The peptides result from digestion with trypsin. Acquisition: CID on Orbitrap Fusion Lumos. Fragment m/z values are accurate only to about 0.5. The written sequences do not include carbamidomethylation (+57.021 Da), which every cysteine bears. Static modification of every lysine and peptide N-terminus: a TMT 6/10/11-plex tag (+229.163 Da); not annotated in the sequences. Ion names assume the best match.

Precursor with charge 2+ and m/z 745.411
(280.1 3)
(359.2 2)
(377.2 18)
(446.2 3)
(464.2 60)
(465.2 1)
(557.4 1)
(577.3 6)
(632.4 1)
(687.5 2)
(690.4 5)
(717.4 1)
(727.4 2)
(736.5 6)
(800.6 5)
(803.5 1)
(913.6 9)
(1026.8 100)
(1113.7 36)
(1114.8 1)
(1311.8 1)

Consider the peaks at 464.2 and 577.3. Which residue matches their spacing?
Peak-to-peak difference 113.1; matches leucine or isoleucine (L/I), residue mass 113.1.

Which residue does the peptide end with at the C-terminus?
C = cysteine.

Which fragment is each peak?
280.1 -> y2; 377.2 -> y3; 464.2 -> y4; 577.3 -> y5; 690.4 -> y6; 803.5 -> y7; 687.5 -> b4; 800.6 -> b5; 913.6 -> b6; 1026.8 -> b7; 1113.7 -> b8; 1311.8 -> b10; 359.2 -> y3-H2O; 446.2 -> y4-H2O; 736.5 -> precursor-H2O++; 465.2 -> y4 isotope; 1114.8 -> b8 isotope

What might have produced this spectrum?
1. SQLELLISPTC 99%

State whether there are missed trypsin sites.
No missed cleavages.

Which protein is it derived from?
Sister chromatid cohesion protein PDS5 homolog A (PDS5A, Q29RF7), residues 571 to 581.

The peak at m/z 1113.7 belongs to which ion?
The annotation at m/z 1113.7 is b8, which stands for the first 8 residues (SQLELLIS), charge 1+.